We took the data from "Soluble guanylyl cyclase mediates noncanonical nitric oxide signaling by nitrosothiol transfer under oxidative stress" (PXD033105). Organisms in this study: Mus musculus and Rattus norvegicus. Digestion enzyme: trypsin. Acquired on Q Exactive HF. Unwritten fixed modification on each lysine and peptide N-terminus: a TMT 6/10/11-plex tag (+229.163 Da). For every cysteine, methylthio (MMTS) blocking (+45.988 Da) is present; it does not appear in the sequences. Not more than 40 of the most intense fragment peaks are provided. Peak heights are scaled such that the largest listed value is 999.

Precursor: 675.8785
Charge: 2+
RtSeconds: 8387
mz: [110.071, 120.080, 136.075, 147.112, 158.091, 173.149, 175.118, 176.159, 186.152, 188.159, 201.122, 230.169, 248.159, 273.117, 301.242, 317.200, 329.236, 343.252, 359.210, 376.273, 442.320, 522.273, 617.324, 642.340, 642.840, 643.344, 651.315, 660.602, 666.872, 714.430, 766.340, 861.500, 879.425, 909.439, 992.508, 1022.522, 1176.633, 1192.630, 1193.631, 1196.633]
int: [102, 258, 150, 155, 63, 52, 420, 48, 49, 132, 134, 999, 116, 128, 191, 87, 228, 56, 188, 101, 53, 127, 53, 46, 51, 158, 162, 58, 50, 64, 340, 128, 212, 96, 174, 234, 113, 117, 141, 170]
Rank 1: VISGQFLSDR [99%]
Modified residues: only the fixed ones
Monoisotopic mass: 1349.7506 Da
Precursor mass error: -6.0 ppm
Cleavages seen: 5 of 9
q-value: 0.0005
Protein's organism: Rattus norvegicus
Measured neutral mass: 1349.742 Da
What each peak is: {"imm F": 120.080, "y1-NH3": 158.091, "y1": 175.118, "whole tag": 230.169, "y2-NH3": 273.117, "a1": 301.242, "b1": 329.236, "b2": 442.320, "precursor-H2O(2+)": 666.872, "b5": 714.430, "b6": 861.500, "y8": 909.439, "y9": 1022.522, "b9": 1176.633}